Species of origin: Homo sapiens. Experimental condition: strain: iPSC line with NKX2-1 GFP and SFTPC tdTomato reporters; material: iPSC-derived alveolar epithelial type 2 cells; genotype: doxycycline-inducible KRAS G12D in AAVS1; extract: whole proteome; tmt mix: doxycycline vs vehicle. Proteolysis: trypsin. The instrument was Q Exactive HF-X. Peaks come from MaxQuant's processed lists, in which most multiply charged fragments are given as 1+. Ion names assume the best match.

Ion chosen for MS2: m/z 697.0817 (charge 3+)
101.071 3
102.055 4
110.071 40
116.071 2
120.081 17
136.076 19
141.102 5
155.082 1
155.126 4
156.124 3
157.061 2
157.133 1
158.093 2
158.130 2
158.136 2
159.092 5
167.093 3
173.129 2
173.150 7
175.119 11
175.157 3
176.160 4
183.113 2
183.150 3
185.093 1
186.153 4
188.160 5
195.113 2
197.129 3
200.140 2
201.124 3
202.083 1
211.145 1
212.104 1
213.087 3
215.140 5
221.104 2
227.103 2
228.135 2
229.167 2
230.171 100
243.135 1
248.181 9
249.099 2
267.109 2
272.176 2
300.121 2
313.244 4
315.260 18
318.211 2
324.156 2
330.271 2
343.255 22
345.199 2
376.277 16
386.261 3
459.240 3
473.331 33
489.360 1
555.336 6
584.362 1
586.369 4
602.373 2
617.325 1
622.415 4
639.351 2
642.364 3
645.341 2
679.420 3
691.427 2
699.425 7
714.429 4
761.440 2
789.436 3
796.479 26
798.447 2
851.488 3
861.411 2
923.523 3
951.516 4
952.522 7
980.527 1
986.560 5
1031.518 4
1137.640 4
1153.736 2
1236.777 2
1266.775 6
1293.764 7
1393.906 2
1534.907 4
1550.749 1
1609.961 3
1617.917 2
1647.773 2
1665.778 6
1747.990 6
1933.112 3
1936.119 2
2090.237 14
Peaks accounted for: y1+ +K[+229.1629] at 376.277, y2+ +P at 473.331, y3+ +E at 602.373, y4+ +P at 699.425, y5+ +P at 796.479, y6+ +K[+229.1629] at 1153.736, y9+ +SFF at 1534.907, b1+ +[+229.1629]-L at 343.255, b3+ +PD at 555.336, b4+ +S at 642.364, b5+ +F at 789.436, b7+ +FK[+229.1629] at 1293.764, y3-H2O+ at 584.362, a1+ at 315.260, a5+ at 761.440, PDS internal at 300.121, PPE internal at 324.156, PDSFFK[+229.1629] internal at 951.516, immonium E at 102.055, immonium F at 120.081, whole tag at 230.171
Suggested sequence: [+229.1629]-LPDSFFK[+229.1629]PPEPK[+229.1629]
Reliability: 0.99
Elemental formula: C92[13C]12H160N17[15N]3O24 | Calculated monoisotopic mass: 2088.2228 Da | Precursor error: +0.2 ppm | Bonds covered: 10 of 11 | Protein match: Transcriptional coactivator YAP1 (YAP1, P46937) | Location: 91-102 | Observed mass: 2088.223 Da